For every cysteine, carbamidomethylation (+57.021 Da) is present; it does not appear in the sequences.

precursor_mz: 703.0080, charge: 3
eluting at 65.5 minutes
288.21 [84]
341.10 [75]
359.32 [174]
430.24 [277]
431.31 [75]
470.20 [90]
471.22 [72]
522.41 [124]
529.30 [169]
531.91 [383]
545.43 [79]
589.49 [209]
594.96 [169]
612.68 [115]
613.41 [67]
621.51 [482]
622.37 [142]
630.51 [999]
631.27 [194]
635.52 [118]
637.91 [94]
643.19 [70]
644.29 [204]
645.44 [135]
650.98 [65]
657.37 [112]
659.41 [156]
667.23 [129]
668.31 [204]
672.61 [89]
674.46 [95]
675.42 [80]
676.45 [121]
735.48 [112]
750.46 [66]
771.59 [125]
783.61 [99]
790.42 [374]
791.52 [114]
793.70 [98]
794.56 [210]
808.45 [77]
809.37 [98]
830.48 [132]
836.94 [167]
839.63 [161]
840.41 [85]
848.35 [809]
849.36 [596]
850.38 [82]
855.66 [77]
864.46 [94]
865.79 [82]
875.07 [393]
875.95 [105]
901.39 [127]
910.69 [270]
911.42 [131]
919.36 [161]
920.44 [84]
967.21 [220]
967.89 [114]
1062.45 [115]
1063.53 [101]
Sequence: [Acetyl]-HFAFVGFPNEETCVAALR
How sure: strong, 85%
Other candidates: none close
Formula: C96H139N25O27S | Intensity explained: 50% | Backbone bonds with an ion: 10 of 17
Peaks accounted for:
m/z 288.21: y2+ +LR
m/z 359.32: y3+ +A
m/z 430.24: y4+ +A
m/z 529.30: y5+ +V
m/z 790.42: y7+ +TC
m/z 919.36: y8+ +E
m/z 630.51: y11++ +PNE
m/z 855.66: y15++
m/z 644.29: b5+
m/z 848.35: b7+ +GF
m/z 594.96: b10++ +PNE
m/z 659.41: b11++ +E
m/z 839.63: b14++ +TCV
m/z 875.07: b15++ +A
m/z 910.69: b16++ +A
m/z 967.21: b17++ +L
m/z 621.51: y11-H2O++
m/z 901.39: y8-H2O+ or b16-H2O++
m/z 431.31: y4+ isotope
m/z 791.52: y7+ isotope
m/z 920.44: y8+ isotope

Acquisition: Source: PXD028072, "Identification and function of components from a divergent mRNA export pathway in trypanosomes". The specimen is from Trypanosoma cruzi Dm28c. Recorded for this sample: strain: Dm28c; treatment: pull-down bait TcSub2. Proteolysis: trypsin. Spectrometer: LTQ Orbitrap XL ETD. Fragment tolerance: 0.5 m/z.